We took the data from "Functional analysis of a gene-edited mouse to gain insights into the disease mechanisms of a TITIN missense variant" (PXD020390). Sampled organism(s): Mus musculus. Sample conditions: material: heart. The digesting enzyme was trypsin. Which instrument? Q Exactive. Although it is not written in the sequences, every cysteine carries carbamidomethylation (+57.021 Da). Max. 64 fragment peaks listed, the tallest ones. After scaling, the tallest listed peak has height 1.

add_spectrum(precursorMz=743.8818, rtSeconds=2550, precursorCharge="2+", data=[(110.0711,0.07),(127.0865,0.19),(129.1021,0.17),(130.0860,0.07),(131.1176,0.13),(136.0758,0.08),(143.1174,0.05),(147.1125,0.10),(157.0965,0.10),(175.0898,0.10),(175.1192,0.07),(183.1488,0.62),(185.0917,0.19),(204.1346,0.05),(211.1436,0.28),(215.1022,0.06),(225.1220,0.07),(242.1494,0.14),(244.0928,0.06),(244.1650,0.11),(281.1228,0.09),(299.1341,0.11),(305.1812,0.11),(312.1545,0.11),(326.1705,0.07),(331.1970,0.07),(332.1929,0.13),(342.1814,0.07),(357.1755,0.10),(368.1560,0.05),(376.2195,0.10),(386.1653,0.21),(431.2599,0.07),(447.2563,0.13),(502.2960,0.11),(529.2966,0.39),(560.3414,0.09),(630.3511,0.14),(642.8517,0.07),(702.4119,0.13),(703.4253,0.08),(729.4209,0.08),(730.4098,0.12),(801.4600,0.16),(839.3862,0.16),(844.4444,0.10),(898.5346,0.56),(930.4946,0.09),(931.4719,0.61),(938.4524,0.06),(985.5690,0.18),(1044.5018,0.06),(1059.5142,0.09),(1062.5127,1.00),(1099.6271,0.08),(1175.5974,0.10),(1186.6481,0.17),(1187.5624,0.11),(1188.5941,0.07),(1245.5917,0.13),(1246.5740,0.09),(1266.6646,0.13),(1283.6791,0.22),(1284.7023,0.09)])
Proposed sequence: VDPIMSDVTPTSPK
Est. probability: 0.90
Error: +7.1 ppm; Bonds covered: 10 of 13; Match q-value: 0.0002; Organism: Mus musculus; Neutral mass: 1485.749 Da; Stretches of unproven order: V1-D2, D7-V8, P10-T11
Matched peaks: 147.1125: y1, 244.1650: y2, 331.1970: y3, 529.2966: y5, 630.3511: y6, 844.4444: y8, 931.4719: y9, 1062.5127: y10, 1175.5974: y11, 215.1022: b2, 312.1545: b3, 129.1021: y1-18, 130.0860: y1-17, 1044.5018: y10-18, 326.1705: int. DPI, 342.1814: int. PIM